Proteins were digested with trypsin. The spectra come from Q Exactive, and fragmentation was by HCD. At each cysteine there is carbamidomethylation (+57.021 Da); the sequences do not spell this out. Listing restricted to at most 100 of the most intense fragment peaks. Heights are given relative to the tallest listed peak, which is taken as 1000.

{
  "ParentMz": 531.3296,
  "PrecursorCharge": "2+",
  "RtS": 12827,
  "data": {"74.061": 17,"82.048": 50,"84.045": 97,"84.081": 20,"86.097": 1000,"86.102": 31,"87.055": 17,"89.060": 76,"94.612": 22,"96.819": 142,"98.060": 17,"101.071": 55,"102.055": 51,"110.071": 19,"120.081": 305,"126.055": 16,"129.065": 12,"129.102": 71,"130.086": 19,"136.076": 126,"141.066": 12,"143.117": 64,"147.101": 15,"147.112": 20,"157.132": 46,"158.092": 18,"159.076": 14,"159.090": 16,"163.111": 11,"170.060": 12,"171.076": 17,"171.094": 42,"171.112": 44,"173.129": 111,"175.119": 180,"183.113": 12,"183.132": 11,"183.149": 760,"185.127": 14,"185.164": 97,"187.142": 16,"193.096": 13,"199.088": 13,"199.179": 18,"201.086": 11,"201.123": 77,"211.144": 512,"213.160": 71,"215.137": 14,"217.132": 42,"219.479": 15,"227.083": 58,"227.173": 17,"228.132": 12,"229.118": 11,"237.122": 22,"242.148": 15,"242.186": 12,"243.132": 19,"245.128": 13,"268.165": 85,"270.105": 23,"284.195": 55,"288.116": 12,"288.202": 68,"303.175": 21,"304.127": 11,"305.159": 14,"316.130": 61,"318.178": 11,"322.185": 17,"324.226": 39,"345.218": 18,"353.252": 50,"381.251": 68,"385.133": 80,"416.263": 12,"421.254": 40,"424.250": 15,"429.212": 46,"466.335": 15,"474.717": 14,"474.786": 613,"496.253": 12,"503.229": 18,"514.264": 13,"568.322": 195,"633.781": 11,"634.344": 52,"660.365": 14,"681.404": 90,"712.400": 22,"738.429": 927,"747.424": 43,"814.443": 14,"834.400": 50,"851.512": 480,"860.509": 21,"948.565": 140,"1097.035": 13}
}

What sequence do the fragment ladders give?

The neutral mass of the precursor (m/z 531.3296, 2+) is 1060.645 Da.

y-ion series, C-terminus onward, starting at 19.018 (water plus a proton):
y1 175.119: +156.101 = R
y2 322.185: +147.066 = F
y3 421.254: +99.069 = V
y4 568.322: +147.068 = F
y5 681.404: +113.082 = L/I
y6 738.429: +57.025 = G
y7 851.512: +113.083 = L/I
y8 948.565: +97.053 = P
Mass difference, last y ion to MH+: 113.09 = L/I

Beginning at a proton (1.007), read the b ions from the N-terminus:
b2 211.144: +210.137 = a gap that may be L/I + P (this step gives no order)
b3 324.226: +113.082 = L/I
b4 381.251: +57.025 = G

The matching peptide is LPIGLFVFR; 1060.643 Da is its calculated mass. Caveat: nothing in these steps tells L from I.

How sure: 0.99
Peak labels: y(1)+ 175.119; y(2)+ 322.185; y(3)+ 421.254; y(4)+ 568.322; y(5)+ 681.404; y(6)+ 738.429; y(7)+ 851.512; y(8)+ 948.565; y(8)++ 474.786; b(2)+ 211.144; b(3)+ 324.226; b(4)+ 381.251; y(1)-NH3+ 158.092; y(2)-NH3+ 305.159; a(2)+ 183.149; a(4)+ 353.252; int(IG-CO) 143.117; int(IG) 171.112; int(PIG) 268.165; int(IGL) 284.195; int(GLF) 318.178; immonium L/I 86.097; immonium F 120.081